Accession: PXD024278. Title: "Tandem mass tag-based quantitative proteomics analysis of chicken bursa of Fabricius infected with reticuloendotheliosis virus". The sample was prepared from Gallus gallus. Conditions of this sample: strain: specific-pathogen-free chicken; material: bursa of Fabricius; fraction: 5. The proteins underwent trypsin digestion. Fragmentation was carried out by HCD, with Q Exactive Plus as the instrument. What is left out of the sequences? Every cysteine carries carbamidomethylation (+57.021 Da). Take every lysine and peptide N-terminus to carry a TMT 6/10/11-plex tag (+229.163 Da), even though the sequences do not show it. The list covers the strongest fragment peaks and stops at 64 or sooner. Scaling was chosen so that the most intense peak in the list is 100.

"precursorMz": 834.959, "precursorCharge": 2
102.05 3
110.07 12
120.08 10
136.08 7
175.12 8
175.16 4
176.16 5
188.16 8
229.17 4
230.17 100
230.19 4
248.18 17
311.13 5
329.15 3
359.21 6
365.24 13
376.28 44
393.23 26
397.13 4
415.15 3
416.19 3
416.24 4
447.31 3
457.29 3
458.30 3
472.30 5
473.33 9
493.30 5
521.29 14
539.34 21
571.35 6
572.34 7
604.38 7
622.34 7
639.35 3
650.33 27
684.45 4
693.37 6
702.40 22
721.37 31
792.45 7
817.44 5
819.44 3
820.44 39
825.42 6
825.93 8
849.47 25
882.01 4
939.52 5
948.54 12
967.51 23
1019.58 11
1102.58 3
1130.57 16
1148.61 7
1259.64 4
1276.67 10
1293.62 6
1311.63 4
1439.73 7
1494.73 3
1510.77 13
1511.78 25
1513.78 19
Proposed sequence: YQEAVFYYK [0.99]
Bonds covered: 8 of 8 | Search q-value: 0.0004 | Source protein: Calpain 7 (CAPN7, A0A8V0Z0N6) | Position in protein: 26-34 | Organism: Gallus gallus | Observed mass: 1667.903 Da | Residues whose order the peaks leave open: none
Fragment annotation:
102.05: immonium E
120.08: immonium F
136.08: immonium Y
230.17: cleaved tag
311.13: int. QEA-H2O
329.15: int. QEA
365.24: a1
376.28: y1
393.23: b1
493.30: a2
521.29: b2
539.34: y2
622.34: a3
650.33: b3
702.40: y3
721.37: b4
792.45: a5
820.44: b5
825.93: prec-H2O++
849.47: y4
939.52: a6
948.54: y5
967.51: b6
1019.58: y6
1102.58: a7
1130.57: b7
1148.61: y7
1259.64: y8-NH3
1276.67: y8
1293.62: b8